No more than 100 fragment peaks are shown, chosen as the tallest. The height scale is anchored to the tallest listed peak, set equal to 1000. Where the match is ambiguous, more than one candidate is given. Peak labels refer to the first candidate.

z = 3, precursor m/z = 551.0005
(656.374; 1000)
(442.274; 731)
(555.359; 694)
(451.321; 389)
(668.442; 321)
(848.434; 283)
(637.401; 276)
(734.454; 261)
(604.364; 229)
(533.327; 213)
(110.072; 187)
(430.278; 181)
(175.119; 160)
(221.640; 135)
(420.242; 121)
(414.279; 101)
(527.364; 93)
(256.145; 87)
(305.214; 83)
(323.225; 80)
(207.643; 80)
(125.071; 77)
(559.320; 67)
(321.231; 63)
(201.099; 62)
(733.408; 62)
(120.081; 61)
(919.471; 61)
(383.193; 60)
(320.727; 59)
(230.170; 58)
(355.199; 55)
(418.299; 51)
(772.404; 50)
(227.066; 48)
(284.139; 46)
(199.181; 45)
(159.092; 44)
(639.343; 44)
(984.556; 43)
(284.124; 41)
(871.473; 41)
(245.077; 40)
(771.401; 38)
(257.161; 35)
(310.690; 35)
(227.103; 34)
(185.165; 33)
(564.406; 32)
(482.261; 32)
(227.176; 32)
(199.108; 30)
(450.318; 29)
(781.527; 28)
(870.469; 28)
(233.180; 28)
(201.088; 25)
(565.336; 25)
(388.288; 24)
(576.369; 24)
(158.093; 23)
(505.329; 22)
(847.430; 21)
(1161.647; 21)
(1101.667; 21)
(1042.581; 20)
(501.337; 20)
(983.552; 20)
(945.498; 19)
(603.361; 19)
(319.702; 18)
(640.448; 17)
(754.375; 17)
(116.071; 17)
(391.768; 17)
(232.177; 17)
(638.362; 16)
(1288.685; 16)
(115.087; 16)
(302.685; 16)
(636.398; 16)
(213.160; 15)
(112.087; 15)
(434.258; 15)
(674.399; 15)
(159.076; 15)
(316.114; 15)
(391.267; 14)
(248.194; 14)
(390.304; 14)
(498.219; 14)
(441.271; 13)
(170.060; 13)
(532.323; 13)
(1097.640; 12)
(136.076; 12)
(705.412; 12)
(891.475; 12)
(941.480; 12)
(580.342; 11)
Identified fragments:
| m/z | ion |
|---|---|
| 175.119 | y1 |
| 430.278 | y4 |
| 559.320 | y5 |
| 656.374 | y6 |
| 771.401 | y7 |
| 870.469 | y8 |
| 983.552 | y9 |
| 442.274 | b1 |
| 221.640 | b1^2+ |
| 555.359 | b2 |
| 668.442 | b3 |
| 781.527 | b4 |
| 391.267 | b4^2+ |
| 158.093 | y1-NH3 |
| 257.161 | y2-NH3 |
| 638.362 | y6-H2O |
| 639.343 | y6-NH3 |
| 754.375 | y7-NH3 |
| 414.279 | a1 |
| 527.364 | a2 |
| 640.448 | a3 |
| 185.165 | internal LV-CO |
| 199.108 | internal PE-CO |
| 199.181 | internal LL-CO |
| 213.160 | internal LV |
| 227.103 | internal PE |
| 227.176 | internal LL |
| 284.124 | internal PEG |
| 383.193 | internal PEGV |
| 441.271 | internal LLVD |
| 482.261 | internal PEGVV |
| 110.072 | imm(H) |
| 112.087 | imm(R-NH3) |
| 305.214 | intact tag |
Candidates, best first: {"[TMTpro]-HLLLVDPEGVVR": 0.99}
Mods: a TMTpro tag on the N-terminus; Calculated mass: 1649.9789 Da; Share of listed intensity explained: 55%; Bonds covered: 9 of 11; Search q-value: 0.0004; Measured neutral mass: 1649.980 Da

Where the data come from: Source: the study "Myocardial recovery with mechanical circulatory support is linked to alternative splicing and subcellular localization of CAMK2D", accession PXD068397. Organism: Homo sapiens. Proteolysis was carried out with trypsin. Mass spectrometer: Q Exactive HF-X. Fragments with a clear isotope pattern were recalculated as singly charged ions.